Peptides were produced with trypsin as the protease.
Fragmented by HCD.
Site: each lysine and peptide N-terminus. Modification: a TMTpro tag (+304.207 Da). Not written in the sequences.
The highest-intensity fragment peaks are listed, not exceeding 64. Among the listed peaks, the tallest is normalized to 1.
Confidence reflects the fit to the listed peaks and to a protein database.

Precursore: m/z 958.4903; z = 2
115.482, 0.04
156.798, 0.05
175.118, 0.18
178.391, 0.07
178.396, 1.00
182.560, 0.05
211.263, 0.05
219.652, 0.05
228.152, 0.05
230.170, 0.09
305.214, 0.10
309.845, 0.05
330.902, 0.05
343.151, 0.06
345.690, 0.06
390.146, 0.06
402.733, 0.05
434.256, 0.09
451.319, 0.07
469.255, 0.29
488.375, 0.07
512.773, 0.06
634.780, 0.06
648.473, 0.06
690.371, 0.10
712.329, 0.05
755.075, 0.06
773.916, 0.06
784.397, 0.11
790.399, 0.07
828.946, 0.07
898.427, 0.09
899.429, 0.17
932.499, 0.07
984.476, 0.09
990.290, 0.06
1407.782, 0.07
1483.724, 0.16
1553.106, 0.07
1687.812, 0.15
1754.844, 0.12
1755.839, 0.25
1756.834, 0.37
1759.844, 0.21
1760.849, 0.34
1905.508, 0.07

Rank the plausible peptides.
EQQLEAELSDFFR, probability 0.99

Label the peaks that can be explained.
469.26 y3 | 175.12 y1 | 784.40 y6 | 305.21 tag ion | 690.37 b3 | 434.26 b1 | 984.48 y8 | 932.50 b5